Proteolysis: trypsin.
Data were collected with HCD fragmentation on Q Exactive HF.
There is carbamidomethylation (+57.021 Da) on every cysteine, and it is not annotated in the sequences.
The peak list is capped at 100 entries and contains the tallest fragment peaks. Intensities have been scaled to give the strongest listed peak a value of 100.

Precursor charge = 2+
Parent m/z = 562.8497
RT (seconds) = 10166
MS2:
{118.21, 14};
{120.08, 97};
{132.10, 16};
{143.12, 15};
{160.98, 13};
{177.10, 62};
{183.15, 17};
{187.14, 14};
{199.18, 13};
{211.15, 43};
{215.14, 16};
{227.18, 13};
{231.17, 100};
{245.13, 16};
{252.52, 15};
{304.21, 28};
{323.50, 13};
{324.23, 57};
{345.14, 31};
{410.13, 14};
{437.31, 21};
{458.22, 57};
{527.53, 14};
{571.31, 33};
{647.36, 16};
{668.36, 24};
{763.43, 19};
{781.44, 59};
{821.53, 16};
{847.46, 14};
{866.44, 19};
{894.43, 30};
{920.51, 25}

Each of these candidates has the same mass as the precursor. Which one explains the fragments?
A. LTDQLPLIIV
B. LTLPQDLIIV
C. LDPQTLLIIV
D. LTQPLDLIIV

Answer: A

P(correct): 0.99
Peak annotations: 187.14 = a2, 215.14 = b2, 231.17 = y2, 324.23 = int. LPL, 345.14 = int. TDQ, 437.31 = int. LPLI, 458.22 = b4, 571.31 = b5, 668.36 = b6, 763.43 = b7-H2O, 781.44 = b7